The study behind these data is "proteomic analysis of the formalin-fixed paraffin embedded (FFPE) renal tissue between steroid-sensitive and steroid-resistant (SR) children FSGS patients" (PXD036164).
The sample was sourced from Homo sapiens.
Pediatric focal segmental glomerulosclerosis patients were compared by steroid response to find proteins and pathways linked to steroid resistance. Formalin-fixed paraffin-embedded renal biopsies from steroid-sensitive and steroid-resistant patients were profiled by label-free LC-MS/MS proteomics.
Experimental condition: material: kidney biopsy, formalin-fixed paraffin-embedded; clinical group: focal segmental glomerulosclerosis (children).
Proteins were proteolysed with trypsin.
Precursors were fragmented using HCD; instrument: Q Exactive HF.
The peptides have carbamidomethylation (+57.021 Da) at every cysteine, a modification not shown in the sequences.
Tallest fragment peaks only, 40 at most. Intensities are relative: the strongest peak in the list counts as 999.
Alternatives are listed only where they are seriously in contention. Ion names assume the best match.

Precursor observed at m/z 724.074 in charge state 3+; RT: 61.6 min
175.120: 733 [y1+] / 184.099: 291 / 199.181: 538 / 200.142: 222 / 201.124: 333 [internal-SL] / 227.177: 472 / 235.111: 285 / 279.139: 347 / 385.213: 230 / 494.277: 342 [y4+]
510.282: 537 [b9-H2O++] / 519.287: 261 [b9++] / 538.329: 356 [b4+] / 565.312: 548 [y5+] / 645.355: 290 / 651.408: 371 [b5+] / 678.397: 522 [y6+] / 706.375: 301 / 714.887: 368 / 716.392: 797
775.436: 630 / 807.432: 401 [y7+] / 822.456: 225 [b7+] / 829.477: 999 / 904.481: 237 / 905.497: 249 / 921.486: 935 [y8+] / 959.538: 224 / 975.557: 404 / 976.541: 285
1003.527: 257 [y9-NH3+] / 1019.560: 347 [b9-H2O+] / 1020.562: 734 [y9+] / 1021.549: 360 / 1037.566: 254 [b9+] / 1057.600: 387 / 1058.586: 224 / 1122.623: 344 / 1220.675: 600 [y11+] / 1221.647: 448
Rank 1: LPK[Succinyl]VIGNQSLVNELAFTAR (very likely)
Mods: succinylation on K3
Formula: C97H160N26O30
Intensity explained: 46%
Cleavages seen: 12 of 18
Protein match: Delta(3,5)-Delta(2,4)-dienoyl-CoA isomerase, mitochondrial (ECH1, Q13011)
Position in protein: 212-230
Species: Homo sapiens
Neutral mass: 2169.200 Da
Order not shown by the fragments: L1-V4, G6-N7, F16-A18